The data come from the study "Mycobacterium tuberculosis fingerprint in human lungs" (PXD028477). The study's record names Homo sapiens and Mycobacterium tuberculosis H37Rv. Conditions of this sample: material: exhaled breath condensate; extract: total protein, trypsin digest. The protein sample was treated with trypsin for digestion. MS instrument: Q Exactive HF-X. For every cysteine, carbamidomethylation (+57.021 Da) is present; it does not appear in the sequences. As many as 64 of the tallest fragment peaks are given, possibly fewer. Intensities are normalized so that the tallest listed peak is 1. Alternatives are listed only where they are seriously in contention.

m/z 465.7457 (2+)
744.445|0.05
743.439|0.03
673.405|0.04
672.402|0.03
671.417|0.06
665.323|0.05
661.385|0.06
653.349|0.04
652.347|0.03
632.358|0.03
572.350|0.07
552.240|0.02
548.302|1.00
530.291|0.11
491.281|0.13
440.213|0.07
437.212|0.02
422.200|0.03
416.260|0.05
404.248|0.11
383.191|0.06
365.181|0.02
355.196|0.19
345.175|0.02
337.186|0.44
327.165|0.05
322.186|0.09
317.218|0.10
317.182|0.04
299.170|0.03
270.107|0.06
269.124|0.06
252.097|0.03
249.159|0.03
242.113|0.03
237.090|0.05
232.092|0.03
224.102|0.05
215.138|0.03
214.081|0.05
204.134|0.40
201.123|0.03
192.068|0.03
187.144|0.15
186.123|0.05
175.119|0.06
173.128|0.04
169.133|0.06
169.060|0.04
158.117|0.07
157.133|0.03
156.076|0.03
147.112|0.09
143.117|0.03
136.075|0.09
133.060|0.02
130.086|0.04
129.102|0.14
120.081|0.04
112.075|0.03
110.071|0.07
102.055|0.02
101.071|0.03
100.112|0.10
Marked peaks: 548.302 -> y(6), 204.134 -> y(2), 355.196 -> a(4), 187.144 -> internal-TI-CO, 129.102 -> y(1)-H2O, 491.281 -> y(5), 404.248 -> y(4), 530.291 -> y(6)-H2O, 317.218 -> y(3), 147.112 -> y(1), 440.213 -> b(5), 383.191 -> b(4), 270.107 -> b(3), 661.385 -> y(7), 186.123 -> y(2)-H2O, 214.081 -> internal-GSS-H2O, 130.086 -> y(1)-NH3, 169.060 -> b(2), 173.128 -> internal-SI-CO, 232.092 -> internal-GSS, 252.097 -> b(3)-H2O, 422.200 -> b(5)-H2O, 101.071 -> Imm-Q, 242.113 -> a(3), 215.138 -> internal-TI, 201.123 -> internal-SI, 345.175 -> internal-IGSS, 365.181 -> b(4)-H2O
Candidate: [Gln->pyro-Glu]-QGTIGSSIGK
Conf.: highly likely, 90%
Modifications: cyclisation to pyroglutamate on the N-terminus | Elemental formula: C39H67N11O15 | Theoretical neutral mass: 929.4818 Da | Precursor mass error: -5.3 ppm | Intensity explained: 60% | Bonds covered: 8 of 9 | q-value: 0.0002 | Taxon: Mycobacterium tuberculosis | Precursor neutral mass: 929.477 Da | Stretches of unproven order: Q1-G2